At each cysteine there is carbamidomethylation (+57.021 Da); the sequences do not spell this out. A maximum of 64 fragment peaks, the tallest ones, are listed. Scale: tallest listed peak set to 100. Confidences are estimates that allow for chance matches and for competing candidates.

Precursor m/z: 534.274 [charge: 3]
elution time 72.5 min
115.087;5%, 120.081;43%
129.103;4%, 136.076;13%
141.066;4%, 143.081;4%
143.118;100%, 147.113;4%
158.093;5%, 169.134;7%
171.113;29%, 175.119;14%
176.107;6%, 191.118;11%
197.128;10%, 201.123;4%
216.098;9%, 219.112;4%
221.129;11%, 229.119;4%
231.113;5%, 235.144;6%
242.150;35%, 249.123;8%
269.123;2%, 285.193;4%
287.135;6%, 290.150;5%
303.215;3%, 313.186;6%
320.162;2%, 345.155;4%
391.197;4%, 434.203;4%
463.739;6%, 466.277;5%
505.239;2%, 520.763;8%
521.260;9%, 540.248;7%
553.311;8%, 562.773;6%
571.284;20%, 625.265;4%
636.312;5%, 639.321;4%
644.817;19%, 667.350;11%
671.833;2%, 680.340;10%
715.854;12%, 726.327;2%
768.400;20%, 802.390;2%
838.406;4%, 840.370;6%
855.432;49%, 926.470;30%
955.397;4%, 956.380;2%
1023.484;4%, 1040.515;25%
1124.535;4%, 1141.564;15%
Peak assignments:
* 175.119 = y1
* 303.215 = y2
* 466.277 = y3
* 553.311 = y4
* 667.350 = y5
* 768.400 = y6
* 855.432 = y7
* 926.470 = y8
* 463.739 = y8 2+
* 1040.515 = y9
* 520.763 = y9 2+
* 1141.564 = y10
* 571.284 = y10 2+
* 644.817 = y11 2+
* 680.340 = y12 2+
* 715.854 = y13 2+
* 171.113 = b2
* 242.150 = b3
* 313.186 = b4
* 158.093 = y1-NH3
* 838.406 = y7-NH3
* 1023.484 = y9-NH3
* 1124.535 = y10-NH3
* 562.773 = y10-NH3 2+
* 636.312 = y11-NH3 2+
* 143.118 = a2
* 285.193 = a4
* 115.087 = int AA-CO
* 143.081 = int AA
* 191.118 = int AF-CO
* 216.098 = int TN
* 219.112 = int AF
* 221.129 = int FT-CO
* 231.113 = int FT-H2O
* 249.123 = int FT
* 269.123 = int TNA-H2O
* 287.135 = int TNA
* 290.150 = int AAF
* 320.162 = int AFT
* 391.197 = int AAFT
* 434.203 = int AFTN
* 120.081 = F immonium
* 136.076 = Y immonium
* 521.260 = y9 2+ isotope
Peptide candidates: {"GLAAFTNASTNSYKR": "firm, 99%"}
Elemental formula: C69H109N21O23; Theoretical neutral mass: 1599.8005 Da; Intensity explained: 87%; Backbone bonds with an ion: 13 of 14; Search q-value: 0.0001; Protein's organism: Helicobacter pylori; Stretches of unproven order: G1-L2

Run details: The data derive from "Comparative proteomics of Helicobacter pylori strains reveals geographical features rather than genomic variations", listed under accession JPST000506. The study profiles the whole proteomes of 7 Helicobacter pylori strains by LC-MS/MS. It searches the data against a non-redundant tryptic peptide database built from 52 sequenced H. pylori genomes, so that strains without a sequenced genome can also be analysed. Strains are clustered by proteome profile and compared with genome-based clustering, and phosphorylation sites are identified. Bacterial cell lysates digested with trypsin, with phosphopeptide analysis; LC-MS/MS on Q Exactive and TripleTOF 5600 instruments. Sample details: organism: Helicobacter pylori. Protein digestion was performed with trypsin.